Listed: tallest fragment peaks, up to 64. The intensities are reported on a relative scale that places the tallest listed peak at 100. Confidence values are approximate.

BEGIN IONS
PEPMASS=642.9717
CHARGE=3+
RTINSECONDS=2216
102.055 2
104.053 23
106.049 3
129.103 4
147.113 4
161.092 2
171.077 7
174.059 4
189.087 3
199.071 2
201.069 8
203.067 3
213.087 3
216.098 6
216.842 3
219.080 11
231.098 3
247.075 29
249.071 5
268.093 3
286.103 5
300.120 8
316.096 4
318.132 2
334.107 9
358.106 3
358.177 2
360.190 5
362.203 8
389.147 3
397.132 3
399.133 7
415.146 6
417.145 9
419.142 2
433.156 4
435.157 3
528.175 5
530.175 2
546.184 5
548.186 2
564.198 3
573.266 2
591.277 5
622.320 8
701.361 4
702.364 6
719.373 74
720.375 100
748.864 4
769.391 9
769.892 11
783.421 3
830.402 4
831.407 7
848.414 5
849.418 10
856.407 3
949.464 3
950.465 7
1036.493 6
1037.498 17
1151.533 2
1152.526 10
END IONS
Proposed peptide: TNSQGQASQSLEEEKYK [possible]
Fragment ions:
| m/z | ion |
|---|---|
| 102.055 | immonium E |
| 129.103 | y1-H2O |
| 147.113 | y1 |
| 199.071 | b2-NH3 |
| 216.098 | b2 |
| 286.103 | b3-NH3 |
| 748.864 | y13++ |
| 856.407 | y15++ |
Likely also present: MDSTEPPYSQK (2+), giving b2 247.075, b3 334.107, y3 362.203, b4 435.157, b5 564.198, y5 622.320, y6 719.373, y7 848.414, y8 949.464, y9 1036.493

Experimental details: Sample species: Mus musculus. The sample: genotype: wild type; health: healthy. The digesting enzyme was trypsin. The mass spectrometer used was Q Exactive HF-X, with HCD as the fragmentation method.